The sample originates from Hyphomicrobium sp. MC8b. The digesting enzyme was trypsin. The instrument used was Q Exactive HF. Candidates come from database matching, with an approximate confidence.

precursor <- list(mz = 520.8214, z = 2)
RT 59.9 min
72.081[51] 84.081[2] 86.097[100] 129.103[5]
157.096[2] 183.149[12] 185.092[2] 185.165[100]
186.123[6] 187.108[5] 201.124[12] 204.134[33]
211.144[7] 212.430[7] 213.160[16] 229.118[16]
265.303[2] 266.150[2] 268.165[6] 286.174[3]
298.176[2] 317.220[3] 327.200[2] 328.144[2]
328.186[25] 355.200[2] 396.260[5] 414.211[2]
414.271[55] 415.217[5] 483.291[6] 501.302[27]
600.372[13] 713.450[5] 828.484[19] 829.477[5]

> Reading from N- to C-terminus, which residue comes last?
Lysine (K)

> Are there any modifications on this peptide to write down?
None to report.

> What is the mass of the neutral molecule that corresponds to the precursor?
1039.628 Da. Working: subtract the proton mass 1.00728 from the m/z, then multiply by 2.

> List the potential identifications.
VIDIVSPLGK (high, 99%)

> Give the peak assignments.
immonium L/I: 86.097
a2: 185.165
y4: 414.271
immonium V: 72.081
y2: 204.134
y5: 501.302
b3: 328.186
y8: 828.484
b2: 213.160
int. ID: 229.118
y6: 600.372
int. ID-CO: 201.124
int. PL-CO: 183.149
int. PL: 211.144
y2-H2O: 186.123
y5-H2O: 483.291
int. PLG: 268.165
y7: 713.450
int. DIVS: 415.217
y4-H2O: 396.260
y1-H2O: 129.103
y2-NH3: 187.108
y3: 317.220
int. SPLG: 355.200
immonium K-NH3: 84.081
int. SPL: 298.176
int. SP-CO: 157.096
int. SP: 185.092